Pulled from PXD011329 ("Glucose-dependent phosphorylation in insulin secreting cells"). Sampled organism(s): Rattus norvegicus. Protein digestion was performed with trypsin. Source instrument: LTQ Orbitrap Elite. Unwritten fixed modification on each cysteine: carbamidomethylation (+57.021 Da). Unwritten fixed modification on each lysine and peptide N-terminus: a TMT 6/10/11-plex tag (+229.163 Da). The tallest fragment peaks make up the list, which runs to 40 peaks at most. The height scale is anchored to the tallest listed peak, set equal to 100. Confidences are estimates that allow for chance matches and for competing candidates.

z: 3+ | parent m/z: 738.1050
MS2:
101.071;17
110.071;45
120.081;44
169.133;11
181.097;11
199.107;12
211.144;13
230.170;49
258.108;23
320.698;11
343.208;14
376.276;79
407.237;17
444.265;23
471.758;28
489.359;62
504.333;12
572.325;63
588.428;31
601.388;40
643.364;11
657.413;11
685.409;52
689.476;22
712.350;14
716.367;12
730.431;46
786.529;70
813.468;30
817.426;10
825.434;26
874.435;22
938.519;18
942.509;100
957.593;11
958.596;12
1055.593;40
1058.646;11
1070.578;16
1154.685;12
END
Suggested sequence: VDQIQEIVTGNPTVIK [confident]
PTMs: only the fixed ones | Chemical formula: C93[13C]8H172N22[15N]2O30 | Calculated mass: 2211.2880 Da | Error: +2.3 ppm | Matched intensity: 63% | Bonds covered: 13 of 15 | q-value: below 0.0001 | From protein: IQ motif containing GTPase activating protein 1 (Iqgap1, A0A8I6AJK7) | Residues: 1157-1172 | Residues the ladder does not order: V1-D2, G10-N11
Peak identities: 376.276: y1, 489.359: y2, 588.428: y3, 689.476: y4, 786.529: y5, 957.593: y7, 1058.646: y8, 444.265: b2, 572.325: b3, 685.409: b4, 813.468: b5, 942.509: b6, 1055.593: b7, 657.413: a4, 181.097: int PT-H2O, 199.107: int PT, 258.108: int QE, 101.071: imm. Q, 230.170: cleaved tag, 958.596: y7 iso1